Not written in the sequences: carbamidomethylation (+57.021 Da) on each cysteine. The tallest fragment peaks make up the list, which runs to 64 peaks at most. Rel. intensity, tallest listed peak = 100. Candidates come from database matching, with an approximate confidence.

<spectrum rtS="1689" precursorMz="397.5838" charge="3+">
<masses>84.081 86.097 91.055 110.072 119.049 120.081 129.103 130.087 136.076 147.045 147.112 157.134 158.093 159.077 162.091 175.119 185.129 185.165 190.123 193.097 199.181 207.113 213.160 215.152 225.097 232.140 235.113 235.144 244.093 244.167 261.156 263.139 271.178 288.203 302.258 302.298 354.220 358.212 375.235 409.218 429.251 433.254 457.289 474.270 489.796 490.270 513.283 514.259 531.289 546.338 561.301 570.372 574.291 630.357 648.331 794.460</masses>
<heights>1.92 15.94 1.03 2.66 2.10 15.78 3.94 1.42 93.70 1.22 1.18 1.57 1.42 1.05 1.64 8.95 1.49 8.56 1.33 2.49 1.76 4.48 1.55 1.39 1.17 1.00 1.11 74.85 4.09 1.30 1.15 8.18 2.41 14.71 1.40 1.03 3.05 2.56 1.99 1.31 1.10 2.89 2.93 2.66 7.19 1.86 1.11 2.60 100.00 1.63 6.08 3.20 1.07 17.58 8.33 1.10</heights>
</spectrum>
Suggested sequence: VILASHLGRPK
Assignment confidence: 0.90
Other candidates: n/a
Elemental formula: C54H95N17O13
Cleavages seen: 9 of 10
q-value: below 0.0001
Observed mass: 1189.730 Da
Order not fixed by the main ion series: G8-R9
Labelled peaks:
| m/z | ion |
|---|---|
| 84.081 | Imm-K-NH3 |
| 86.097 | Imm-L/I |
| 110.072 | Imm-H |
| 129.103 | y1-H2O |
| 130.087 | y1-NH3 |
| 147.112 | y1 |
| 185.165 | a2 |
| 213.160 | b2 |
| 244.167 | y2 |
| 354.220 | y6++ |
| 433.254 | y8++ |
| 457.289 | y4 |
| 489.796 | y9++ |
| 546.338 | y10++ |
| 570.372 | y5 |
| 794.460 | y7 |

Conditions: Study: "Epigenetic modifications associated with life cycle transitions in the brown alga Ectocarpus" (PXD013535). The sample was prepared from Ectocarpus siliculosus. Sample details: strain: Ec32; material: histones from isolated nuclei; extract: acid-extracted histones, SDS-PAGE gel band, protease digest. The enzyme used for digestion was trypsin. Spectra from Q Exactive HF-X, fragmentation method HCD.